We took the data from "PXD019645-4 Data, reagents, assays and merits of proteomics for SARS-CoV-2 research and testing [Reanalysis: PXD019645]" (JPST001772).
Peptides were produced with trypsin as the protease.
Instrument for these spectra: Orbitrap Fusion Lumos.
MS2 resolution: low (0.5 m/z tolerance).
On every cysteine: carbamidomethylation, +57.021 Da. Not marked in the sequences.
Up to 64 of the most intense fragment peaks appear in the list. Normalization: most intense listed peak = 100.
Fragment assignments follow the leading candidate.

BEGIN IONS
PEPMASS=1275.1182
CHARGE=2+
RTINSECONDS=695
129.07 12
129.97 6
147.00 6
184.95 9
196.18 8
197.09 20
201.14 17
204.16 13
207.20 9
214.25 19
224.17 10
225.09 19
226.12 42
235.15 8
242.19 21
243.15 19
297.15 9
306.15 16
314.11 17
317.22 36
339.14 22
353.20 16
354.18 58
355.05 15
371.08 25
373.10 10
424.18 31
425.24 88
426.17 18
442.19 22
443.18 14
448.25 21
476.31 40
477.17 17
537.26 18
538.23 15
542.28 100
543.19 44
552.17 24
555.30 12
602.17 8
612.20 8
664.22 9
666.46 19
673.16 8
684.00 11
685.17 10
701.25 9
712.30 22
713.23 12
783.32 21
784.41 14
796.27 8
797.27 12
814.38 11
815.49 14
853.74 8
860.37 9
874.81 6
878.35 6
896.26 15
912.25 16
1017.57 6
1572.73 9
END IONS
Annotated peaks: y1 +K = 147.00; y2 +G = 204.16; y3 +L = 317.22; y5 +PQ = 542.28; y7 +GL = 712.30; y8 +A = 783.32; y10 +PH = 1017.57; b2 +QL = 242.19; b3 +E = 371.08; b4 +A = 442.19; b5 +L = 555.30; y1-H2O = 129.07; b2-H2O = 224.17; b2-NH3 = 225.09; b3-H2O = 353.20; b3-NH3 = 354.18; b4-H2O = 424.18; b4-NH3 = 425.24; b5-H2O = 537.26; b6-H2O = 666.46; b8-NH3 = 896.26; b15-H2O++ = 874.81; a2 = 214.25; b3-NH3 M+1 = 355.05; b4-NH3 M+1 = 426.17; y5 M+1 = 543.19; y7 M+1 = 713.23
Leading candidate: QLEALENDNFQDDPHAGLPQLGK
Certainty: very strong, 99%
Not ruled out: n/a
PTMs: none
Theoretical neutral mass: 2548.2194 Da
Precursor mass error: +1.0 ppm
Share of listed intensity explained: 57%
Backbone bonds with an ion: 11 of 22
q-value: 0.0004
Measured neutral mass: 2548.222 Da
Order taken from the database: Q1-L2, E6-D13, P14-H15, G17-L18, P19-Q20